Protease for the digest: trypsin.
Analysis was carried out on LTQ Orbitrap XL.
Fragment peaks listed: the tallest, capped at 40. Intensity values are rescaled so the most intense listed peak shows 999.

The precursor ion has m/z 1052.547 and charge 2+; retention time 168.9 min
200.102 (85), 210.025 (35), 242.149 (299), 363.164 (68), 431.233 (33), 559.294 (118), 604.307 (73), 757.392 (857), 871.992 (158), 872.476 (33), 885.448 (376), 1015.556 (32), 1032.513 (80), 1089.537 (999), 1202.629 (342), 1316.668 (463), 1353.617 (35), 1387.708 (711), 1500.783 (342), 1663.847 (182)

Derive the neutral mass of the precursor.
M = (m/z − 1.00728) × 2 = 2103.079 Da.

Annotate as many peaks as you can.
[(200.102, "internal-QA"), (242.149, "b2+"), (363.164, "internal-AQY"), (431.233, "y3+"), (559.294, "y5+"), (604.307, "b5+"), (757.392, "y7+"), (885.448, "y8+"), (1015.556, "b9+"), (1032.513, "y9+"), (1089.537, "y10+"), (1202.629, "y11+"), (1316.668, "y12+"), (1387.708, "y13+"), (1500.783, "y14+"), (1663.847, "y15+")]

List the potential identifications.
LQAQYLANLGFQPTGAQQR
Chance of being right: 99%

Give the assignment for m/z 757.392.
m/z 757.392, ion y7+, the last 7 residues (PTGAQQR), charge 1+.